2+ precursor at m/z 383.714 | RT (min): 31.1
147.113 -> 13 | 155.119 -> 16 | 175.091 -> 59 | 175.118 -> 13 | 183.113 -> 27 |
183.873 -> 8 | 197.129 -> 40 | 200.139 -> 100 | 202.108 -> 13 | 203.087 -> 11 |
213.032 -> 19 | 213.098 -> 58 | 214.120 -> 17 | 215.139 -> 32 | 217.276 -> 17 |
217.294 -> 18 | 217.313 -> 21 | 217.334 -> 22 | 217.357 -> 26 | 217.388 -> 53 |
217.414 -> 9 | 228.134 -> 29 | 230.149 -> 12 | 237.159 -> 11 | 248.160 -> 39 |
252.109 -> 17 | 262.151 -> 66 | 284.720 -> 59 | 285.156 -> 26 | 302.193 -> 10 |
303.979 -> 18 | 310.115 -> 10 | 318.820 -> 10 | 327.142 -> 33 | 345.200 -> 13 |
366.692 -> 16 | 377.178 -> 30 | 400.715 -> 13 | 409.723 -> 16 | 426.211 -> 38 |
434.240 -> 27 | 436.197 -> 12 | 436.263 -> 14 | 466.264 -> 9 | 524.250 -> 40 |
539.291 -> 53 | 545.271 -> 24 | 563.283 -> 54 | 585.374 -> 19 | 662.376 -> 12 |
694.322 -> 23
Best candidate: NLLVNHG - 90%
Mods: none
Share of listed intensity explained: 24%
Cleavages seen: 4 of 6
Precursor neutral mass: 765.413 Da
Identified fragments: 213.098 is y(2)+ +HG, 327.142 is y(3)+ +N, 426.211 is y(4)+ +V, 539.291 is y(5)+ +L, 228.134 is b(2)+ +NL, 310.115 is y(3)-NH3+, 200.139 is a(2)+

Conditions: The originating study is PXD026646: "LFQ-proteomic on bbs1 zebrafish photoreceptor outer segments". Organism(s): Danio rerio. The sample: material: photoreceptor outer segments (retina); genotype: bbs1 knockout; time: adult, 5 months; extract: sucrose gradient enriched outer segments. The proteins were cleaved with trypsin. Instrument used: Q Exactive HF. Fragmentation used: HCD.